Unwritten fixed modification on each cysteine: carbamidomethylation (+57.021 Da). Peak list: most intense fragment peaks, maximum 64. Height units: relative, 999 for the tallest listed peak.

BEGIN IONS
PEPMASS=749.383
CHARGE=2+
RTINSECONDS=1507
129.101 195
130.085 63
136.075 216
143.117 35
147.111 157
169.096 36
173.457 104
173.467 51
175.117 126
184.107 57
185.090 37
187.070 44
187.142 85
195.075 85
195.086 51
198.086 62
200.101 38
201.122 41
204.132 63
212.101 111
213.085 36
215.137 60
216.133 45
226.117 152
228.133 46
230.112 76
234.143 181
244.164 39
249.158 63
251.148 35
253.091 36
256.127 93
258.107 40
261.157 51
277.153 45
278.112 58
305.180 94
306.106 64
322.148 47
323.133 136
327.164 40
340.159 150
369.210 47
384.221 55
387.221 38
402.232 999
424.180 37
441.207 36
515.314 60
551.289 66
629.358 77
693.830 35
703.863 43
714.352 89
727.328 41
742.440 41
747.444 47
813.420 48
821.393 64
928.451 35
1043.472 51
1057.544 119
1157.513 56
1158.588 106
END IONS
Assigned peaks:
y1-H2O	129.101
y1-NH3	130.085
y1	147.111
internal PA	169.096
a2	184.107
internal GE	187.070
b2-NH3	195.075
b2	212.101
y2-H2O	216.133
internal PQ	226.117
internal IN	228.133
internal QT	230.112
y2	234.143
internal PAS	256.127
y3	305.180
b3-H2O	322.148
b3-NH3	323.133
internal PQT	327.164
b3	340.159
internal IPAS	369.210
y4-H2O	384.221
y4	402.232
b4-NH3	424.180
b4	441.207
y5	515.314
y6	629.358
y7	742.440
y10	1057.544
y11	1158.588
Rank 1: NPQTGEEINIPASK 0.99
PTMs: none | Elemental formula: C63H104N18O24 | Theoretical neutral mass: 1496.7471 Da | Matched intensity: 62% | Backbone bonds with an ion: 10 of 13 | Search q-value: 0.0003 | Order not fixed by the main ion series: N1-P2, G5-E7

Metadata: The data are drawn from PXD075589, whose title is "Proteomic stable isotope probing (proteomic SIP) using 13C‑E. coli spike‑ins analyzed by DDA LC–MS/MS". Benchmarking of proteomic stable isotope probing: peptides from E. coli grown with defined 13C enrichment (2%, 5%, 50%) were spiked into mouse fecal microbiome peptides at 10:1 or 100:1 ratios, in triplicate. The aim was to assess detection and atom% quantification of labeled peptides in a complex community background. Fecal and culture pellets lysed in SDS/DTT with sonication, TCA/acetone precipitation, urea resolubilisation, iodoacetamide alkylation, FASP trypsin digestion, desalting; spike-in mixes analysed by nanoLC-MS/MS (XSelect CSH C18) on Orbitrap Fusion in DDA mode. Experimental condition: organism: mouse gut microbiome with Escherichia coli spike-in; material: feces peptides spiked with E. coli peptides; treatment: 13C-labeled E. coli peptide spike-in; dose: 50 atom% 13C. The proteins had been digested by trypsin. The peptide ions were fragmented by HCD; the mass spectrometer was Orbitrap Fusion.